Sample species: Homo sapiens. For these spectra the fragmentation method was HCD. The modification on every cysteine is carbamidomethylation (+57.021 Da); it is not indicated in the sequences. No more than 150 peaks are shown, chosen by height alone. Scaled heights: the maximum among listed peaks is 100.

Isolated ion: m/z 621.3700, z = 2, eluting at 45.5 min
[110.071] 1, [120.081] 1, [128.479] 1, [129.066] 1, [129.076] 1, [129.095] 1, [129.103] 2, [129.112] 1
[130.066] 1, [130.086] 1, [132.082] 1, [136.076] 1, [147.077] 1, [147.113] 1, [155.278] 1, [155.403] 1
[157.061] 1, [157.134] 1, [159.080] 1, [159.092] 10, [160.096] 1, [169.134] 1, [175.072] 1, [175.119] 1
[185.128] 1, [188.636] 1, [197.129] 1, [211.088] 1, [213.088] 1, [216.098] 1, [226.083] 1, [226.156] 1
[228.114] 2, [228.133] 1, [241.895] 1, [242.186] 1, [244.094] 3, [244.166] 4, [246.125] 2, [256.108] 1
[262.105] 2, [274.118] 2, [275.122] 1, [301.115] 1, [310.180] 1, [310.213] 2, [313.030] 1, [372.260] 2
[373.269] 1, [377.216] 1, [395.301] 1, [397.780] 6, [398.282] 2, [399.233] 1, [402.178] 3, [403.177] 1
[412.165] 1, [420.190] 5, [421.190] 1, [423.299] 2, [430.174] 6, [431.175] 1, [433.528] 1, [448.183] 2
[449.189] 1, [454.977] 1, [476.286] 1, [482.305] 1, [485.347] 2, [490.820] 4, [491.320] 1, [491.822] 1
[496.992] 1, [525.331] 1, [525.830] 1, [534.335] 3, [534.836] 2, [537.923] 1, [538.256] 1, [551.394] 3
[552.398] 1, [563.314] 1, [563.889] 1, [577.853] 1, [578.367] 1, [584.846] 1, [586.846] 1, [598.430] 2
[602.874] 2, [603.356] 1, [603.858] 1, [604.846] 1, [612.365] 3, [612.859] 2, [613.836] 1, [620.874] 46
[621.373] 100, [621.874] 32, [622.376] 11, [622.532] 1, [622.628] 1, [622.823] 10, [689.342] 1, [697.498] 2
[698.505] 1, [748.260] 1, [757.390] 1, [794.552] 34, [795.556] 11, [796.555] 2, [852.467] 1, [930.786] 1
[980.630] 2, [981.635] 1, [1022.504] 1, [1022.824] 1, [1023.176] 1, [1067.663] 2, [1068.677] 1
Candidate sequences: {"SSSWPVILKPK": "firm, 99%"}
Formula: C59H96N14O15 | Theoretical neutral mass: 1240.7180 Da | Precursor error: +6.0 ppm | Explained intensity: 38% | Bonds covered: 10 of 10 | Protein: Signal-transducing adaptor protein 2 (STAP2, Q9UGK3) | Species: Homo sapiens | Residues the ladder does not order: none
Annotation: y1 = 147.113, y2 = 244.166, y3 = 372.260, y4 = 485.347, y5 = 598.430, y6 = 697.498, y7 = 794.552, y7^2+ = 397.780, y8 = 980.630, y8^2+ = 490.820, y9 = 1067.663, y9^2+ = 534.335, y10^2+ = 577.853, b2 = 175.072, b3 = 262.105, b4 = 448.183, b7 = 757.390, y1-H2O = 129.103, y1-NH3 = 130.086, y2-H2O = 226.156, y8-NH3^2+ = 482.305, y9-H2O^2+ = 525.331, b2-H2O = 157.061, b3-H2O = 244.094, b4-H2O = 430.174, b8-H2O = 852.467, a2 = 147.077, a4 = 420.190, prec-H2O^2+ = 612.365, prec-NH3^2+ = 612.859, int PV-CO = 169.134, int PV = 197.129, int LK = 242.186, int SW-CO = 246.125, int SW-H2O = 256.108, int SW = 274.118, int PVI = 310.213, int PVIL = 423.299, int PVILK = 551.394, imm(W) = 159.092, imm(W) M+1 = 160.096, int SW M+1 = 275.122, y7^2+ M+1 = 398.282, a4 M+1 = 421.190, b4-H2O M+1 = 431.175, b4 M+1 = 449.189, y8^2+ M+1 = 491.320, y8^2+ M+2 = 491.822, y9-H2O^2+ M+1 = 525.830, y9^2+ M+1 = 534.836, int PVILK M+1 = 552.398, y6 M+1 = 698.505, y7 M+1 = 795.556, y7 M+2 = 796.555, y8 M+1 = 981.635